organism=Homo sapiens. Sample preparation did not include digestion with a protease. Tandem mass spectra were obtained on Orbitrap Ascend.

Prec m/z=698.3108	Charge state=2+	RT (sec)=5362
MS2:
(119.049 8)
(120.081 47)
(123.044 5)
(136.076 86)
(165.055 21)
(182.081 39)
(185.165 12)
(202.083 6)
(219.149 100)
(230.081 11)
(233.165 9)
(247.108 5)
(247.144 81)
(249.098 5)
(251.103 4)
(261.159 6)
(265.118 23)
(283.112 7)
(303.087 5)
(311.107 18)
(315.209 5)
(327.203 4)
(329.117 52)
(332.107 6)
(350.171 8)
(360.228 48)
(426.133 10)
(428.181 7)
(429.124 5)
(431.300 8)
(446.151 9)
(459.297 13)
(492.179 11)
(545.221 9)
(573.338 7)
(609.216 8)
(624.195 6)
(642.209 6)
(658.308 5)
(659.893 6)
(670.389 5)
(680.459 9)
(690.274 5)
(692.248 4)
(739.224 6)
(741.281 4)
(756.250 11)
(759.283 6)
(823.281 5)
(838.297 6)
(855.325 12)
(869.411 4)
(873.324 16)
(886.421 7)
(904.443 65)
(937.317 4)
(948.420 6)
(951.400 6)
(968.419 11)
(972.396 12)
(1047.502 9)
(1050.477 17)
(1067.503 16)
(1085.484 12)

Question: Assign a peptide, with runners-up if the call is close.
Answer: VFIVNSEDYM[+15.9949]Y - 0.99

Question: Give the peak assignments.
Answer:
y1	182.08
y2	329.12
y3	492.18
y6	823.28
y7	937.32
b2	247.14
b3	360.23
b4	459.30
b5	573.34
b8	904.44
b9	1067.50
y2-CH4SO	265.12
y2-H2O	311.11
y3-CH4SO	428.18
y6-CH4SO	759.28
y7-CH4SO	873.32
y8-CH4SO	972.40
y9-CH4SO	1085.48
b9-NH3	1050.48
a2	219.15
a4	431.30
internal NS	202.08
internal FI-CO	233.17
internal FI	261.16
internal IVN	327.20
internal SED	332.11
internal DYM[+15.9949]	426.13
internal NSED	446.15
imm F	120.08
imm Y	136.08

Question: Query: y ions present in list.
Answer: y1, y2, y3, y6 and y7.

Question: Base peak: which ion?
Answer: For m/z 219.149, the assignment is a2: the first 2 residues (VF), charge 1+, minus CO.